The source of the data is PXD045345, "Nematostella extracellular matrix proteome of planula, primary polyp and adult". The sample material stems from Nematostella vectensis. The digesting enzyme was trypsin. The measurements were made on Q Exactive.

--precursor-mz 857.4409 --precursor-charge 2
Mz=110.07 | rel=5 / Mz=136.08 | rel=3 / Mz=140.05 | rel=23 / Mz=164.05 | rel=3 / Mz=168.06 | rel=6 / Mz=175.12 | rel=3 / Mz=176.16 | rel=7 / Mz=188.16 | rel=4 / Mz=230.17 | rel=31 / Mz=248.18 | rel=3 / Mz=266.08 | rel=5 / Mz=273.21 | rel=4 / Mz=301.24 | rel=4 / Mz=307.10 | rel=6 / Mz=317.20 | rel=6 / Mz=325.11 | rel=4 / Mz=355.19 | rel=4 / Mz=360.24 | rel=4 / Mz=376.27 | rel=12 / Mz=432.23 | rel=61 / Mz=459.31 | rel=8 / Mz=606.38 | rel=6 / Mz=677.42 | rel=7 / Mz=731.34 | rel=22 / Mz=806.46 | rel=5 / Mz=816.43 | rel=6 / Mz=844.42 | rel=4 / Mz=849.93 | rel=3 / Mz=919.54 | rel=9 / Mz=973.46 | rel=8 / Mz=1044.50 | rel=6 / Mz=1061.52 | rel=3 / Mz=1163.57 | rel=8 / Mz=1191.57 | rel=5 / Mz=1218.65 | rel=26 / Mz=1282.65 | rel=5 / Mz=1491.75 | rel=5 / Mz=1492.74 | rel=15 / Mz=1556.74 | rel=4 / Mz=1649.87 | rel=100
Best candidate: (+229.16)-SDPSDIEAFM(+15.99)K(+229.16)
Confidence: firm
Mods: a TMT 6/10/11-plex tag on the N-terminus, oxidation on M10 and a TMT 6/10/11-plex tag on K11
Elemental formula: C69[13C]8H122N14[15N]2O25S
Theoretical neutral mass: 1712.8697 Da
Explained intensity: 51%
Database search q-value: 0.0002
Protein's organism: Nematostella vectensis
Annotation: 230.17 is tag ion; 317.20 is b1; 376.27 is y1; 432.23 is b2; 459.31 is y2-CH4SO; 606.38 is y3-CH4SO; 677.42 is y4-CH4SO; 731.34 is b5; 806.46 is y5-CH4SO; 844.42 is b6; 919.54 is y6-CH4SO; 973.46 is b7; 1044.50 is b8; 1163.57 is a9; 1191.57 is b9; 1218.65 is y9-CH4SO; 1282.65 is y9